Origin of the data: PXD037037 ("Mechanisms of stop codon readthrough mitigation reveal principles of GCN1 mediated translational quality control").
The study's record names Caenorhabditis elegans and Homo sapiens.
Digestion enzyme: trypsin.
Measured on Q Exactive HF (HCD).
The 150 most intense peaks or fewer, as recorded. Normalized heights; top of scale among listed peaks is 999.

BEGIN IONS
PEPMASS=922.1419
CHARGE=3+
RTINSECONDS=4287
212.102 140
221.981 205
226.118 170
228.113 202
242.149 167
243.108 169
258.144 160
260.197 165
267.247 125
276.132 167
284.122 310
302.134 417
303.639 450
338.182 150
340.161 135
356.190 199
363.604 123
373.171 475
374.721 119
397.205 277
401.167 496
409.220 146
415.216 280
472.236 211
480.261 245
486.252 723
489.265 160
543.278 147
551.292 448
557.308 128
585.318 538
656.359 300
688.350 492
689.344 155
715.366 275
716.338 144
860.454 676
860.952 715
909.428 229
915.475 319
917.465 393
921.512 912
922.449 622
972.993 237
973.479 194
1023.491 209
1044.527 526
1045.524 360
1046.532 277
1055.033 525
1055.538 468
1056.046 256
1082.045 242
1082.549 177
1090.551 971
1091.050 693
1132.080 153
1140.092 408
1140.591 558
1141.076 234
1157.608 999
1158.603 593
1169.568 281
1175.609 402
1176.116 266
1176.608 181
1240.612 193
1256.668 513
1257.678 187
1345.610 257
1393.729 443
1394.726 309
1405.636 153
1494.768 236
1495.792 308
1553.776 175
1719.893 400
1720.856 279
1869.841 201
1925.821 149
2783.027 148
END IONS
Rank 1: IDK(cm)AVAFQNPQTHVIENLHAAAYR
Confidence in the match: 70%
Observed mass: 2763.404 Da
Assignments: 212.102 -> int. NP | 226.118 -> int. PQ | 242.149 -> int. AVA | 243.108 -> int. QN | 258.144 -> int. K(cm)A | 276.132 -> int. FQ | 302.134 -> int. DK(cm) | 338.182 -> y2 | 340.161 -> int. QNP | 373.171 -> int. DK(cm)A | 397.205 -> b3-H2O | 409.220 -> y3 | 415.216 -> b3 | 472.236 -> int. DK(cm)AV | 480.261 -> y4 | 486.252 -> b4 | 551.292 -> y5 | 585.318 -> b5 | 656.359 -> b6 | 688.350 -> y6 | 860.454 -> y15 2+ | 860.952 -> y15 2+ isotope | 915.475 -> y8 | 917.465 -> y16 2+ | 972.993 -> y17-NH3 2+ | 973.479 -> b17-H2O 2+ | 1044.527 -> y9 | 1045.524 -> y9 isotope | 1046.532 -> y9 2nd isotope | 1055.033 -> y18 2+ | 1055.538 -> y18 2+ isotope | 1056.046 -> y18 2+ 2nd isotope | 1082.045 -> y19-NH3 2+ | 1082.549 -> y19-NH3 2+ isotope | 1090.551 -> y19 2+ | 1091.050 -> y19 2+ isotope | 1140.092 -> y20 2+ | 1140.591 -> y20 2+ isotope | 1157.608 -> y10 | 1158.603 -> y10 isotope | 1175.609 -> y21 2+ | 1176.116 -> y21 2+ isotope | 1176.608 -> y21 2+ 2nd isotope | 1256.668 -> y11 | 1257.678 -> y11 isotope | 1393.729 -> y12 | 1394.726 -> y12 isotope | 1494.768 -> y13 | 1719.893 -> y15